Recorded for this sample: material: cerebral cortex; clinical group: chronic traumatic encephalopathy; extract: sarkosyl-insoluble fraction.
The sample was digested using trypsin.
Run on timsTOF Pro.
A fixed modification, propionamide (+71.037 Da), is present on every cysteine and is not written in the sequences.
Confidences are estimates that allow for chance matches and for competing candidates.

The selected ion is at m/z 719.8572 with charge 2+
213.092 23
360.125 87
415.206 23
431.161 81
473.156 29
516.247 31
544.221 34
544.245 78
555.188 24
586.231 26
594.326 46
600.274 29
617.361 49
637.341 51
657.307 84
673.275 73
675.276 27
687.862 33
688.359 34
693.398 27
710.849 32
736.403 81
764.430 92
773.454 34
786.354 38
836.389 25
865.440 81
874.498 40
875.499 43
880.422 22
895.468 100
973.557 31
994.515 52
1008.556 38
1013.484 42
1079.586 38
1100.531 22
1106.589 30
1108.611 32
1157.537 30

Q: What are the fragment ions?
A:
594.326 → y_5
693.398 → y_6 +V
764.430 → y_7 +A
895.468 → y_8 +M
1008.556 → y_9 +I
1079.586 → y_10 +A
360.125 → b_3 +PDM[+15.9949]
431.161 → b_4 +A
544.245 → b_5 +I
675.276 → b_6 +M
516.247 → a_5
687.862 → p-CH4SO^2
710.849 → p-H2O^2
688.359 → p-CH4SO^2 M+1

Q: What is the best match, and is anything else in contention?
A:
1. PDM[+15.9949]AIMAVNSFVK - probable
2. P[+15.9949]DMAIMAVNSFVK - outside chance
The peaks do not settle the modification site.

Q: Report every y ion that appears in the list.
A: y5, y6, y7, y8, y9 and y10.